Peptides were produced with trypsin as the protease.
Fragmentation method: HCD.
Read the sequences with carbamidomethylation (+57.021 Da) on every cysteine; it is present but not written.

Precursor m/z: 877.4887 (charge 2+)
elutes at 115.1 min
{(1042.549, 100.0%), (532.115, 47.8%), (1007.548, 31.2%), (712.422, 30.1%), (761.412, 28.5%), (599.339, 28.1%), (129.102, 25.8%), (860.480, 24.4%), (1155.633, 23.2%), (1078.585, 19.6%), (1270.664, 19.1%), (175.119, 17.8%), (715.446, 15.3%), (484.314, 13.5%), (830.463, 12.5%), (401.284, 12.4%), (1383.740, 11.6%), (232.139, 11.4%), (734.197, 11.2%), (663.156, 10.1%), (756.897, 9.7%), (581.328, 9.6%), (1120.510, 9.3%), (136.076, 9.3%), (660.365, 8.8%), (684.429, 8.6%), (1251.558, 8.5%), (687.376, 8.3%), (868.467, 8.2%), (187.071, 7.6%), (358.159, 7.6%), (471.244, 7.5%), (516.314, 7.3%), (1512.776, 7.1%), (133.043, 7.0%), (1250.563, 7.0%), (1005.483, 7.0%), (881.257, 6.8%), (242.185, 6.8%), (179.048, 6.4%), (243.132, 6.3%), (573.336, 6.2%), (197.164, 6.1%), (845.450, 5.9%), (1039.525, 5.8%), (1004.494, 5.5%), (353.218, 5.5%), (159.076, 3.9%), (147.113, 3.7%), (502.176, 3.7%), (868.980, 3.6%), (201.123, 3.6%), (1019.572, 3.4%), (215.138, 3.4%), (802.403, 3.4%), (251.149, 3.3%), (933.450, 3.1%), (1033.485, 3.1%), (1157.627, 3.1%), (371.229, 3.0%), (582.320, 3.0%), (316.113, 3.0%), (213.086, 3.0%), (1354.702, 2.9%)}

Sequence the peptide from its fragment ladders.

The precursor has m/z 877.4887 and charge 2+, which gives a neutral mass of 1752.963 Da.

y-ion ladder, read starting at the C-terminus, from H2O plus a proton (19.018):
y1 175.119: +156.101 = R
y3 401.284: +226.165 = maybe L/I + L/I
y4 516.314: +115.030 = D
y6 715.446: +199.132 = a gap, perhaps A + K
y7 830.463: +115.017 = D
y9 1042.549: +212.086 = a gap, perhaps D + P
y10 1155.633: +113.084 = L/I
y11 1270.664: +115.031 = D
y12 1383.740: +113.076 = L/I
y13 1512.776: +129.036 = E
MH+ - last y ion: 241.19 = a gap, perhaps K + L/I

The b ions, taken from the N-terminus, build up from a proton (1.007):
b2 242.185: +241.178 = a gap, perhaps K + L/I
b3 371.229: +129.044 = E
b4 484.314: +113.085 = L/I
b5 599.339: +115.025 = D
b6 712.422: +113.083 = L/I
b ion 1039.525: +327.103 = a stretch of undetermined residues

These singly charged ions give only part of the sequence: <gap 241.178>ELDL<gap 212.086>D<gap 199.132>D<gap 226.165>R. Leu and Ile weigh the same, so both are written L.

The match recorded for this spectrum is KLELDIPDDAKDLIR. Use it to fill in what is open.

241.178 = KL (calculated 241.179)
212.086 = PD (calculated 212.080)
199.132 = AK (calculated 199.132)
226.165 = LI (calculated 226.168)
Peptide mass: 1752.962 Da (calculated).

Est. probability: 99%
Identified fragments:
int DA-CO: 159.076
y1: 175.119
int DA: 187.071
int PD: 213.086
int LE-CO: 215.138
b2: 242.185
int LE: 243.132
b3-H2O: 353.218
int ELD: 358.159
b3: 371.229
y3: 401.284
int LELD: 471.244
b4: 484.314
y4: 516.314
b5-H2O: 581.328
b5: 599.339
a6: 684.429
b6: 712.422
y6: 715.446
y13(2+): 756.897
y7: 830.463
precursor-NH3(2+): 868.980
b9: 1039.525
y9: 1042.549
y10: 1155.633
y11: 1270.664
y12: 1383.740
y13: 1512.776